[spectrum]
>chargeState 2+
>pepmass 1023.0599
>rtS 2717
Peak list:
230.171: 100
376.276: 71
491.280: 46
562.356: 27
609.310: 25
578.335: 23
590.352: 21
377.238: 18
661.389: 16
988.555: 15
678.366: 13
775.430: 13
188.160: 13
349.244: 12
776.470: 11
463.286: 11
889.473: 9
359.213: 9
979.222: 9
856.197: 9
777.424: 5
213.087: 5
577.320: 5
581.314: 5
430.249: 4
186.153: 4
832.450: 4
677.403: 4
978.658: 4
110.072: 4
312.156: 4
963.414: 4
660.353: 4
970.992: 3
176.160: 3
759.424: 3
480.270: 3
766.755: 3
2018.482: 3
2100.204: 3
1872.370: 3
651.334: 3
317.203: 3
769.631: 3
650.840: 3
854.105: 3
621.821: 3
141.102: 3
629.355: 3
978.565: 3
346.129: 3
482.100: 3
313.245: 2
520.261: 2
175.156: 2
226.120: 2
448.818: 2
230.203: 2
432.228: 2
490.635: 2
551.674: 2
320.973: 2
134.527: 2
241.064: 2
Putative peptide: [TMT6plex]-FNVANGGPAPDVVSDK[TMT6plex]
Estimated confidence: 99%
Modifications: a TMT 6/10/11-plex tag on the N-terminus and a TMT 6/10/11-plex tag on K16; Molecular formula: C85[13C]8H147N21[15N]2O28; Share of listed intensity explained: 68%; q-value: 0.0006; Stretches of unproven order: P8-A9, P10-D11, S14-D15
Labelled peaks: cleaved tag at 230.171 | y(1) at 376.276 | b(2) at 491.280 | a(3) at 562.356 | y(3) at 578.335 | b(3) at 590.352 | b(1) at 377.238 | b(4) at 661.389 | y(7) at 988.555 | b(5) at 775.430 | a(1) at 349.244 | y(5) at 776.470 | a(2) at 463.286 | b(7) at 889.473 | PD internal at 213.087 | b(6) at 832.450 | y(4) at 677.403 | PDV internal at 312.156 | GPA internal at 226.120

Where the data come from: The sample material stems from Mus musculus. Experimental condition: strain: C57BL/6 background; material: tibialis anterior muscle; health: mixed: healthy and Duchenne muscular dystrophy models; time: 80 weeks of age; multiplexed genotypes: wild type, mdx, mdx52 (3 mice each); fraction: IEF fraction 32. Proteolytic enzyme: trypsin. These are HCD spectra acquired on Q Exactive.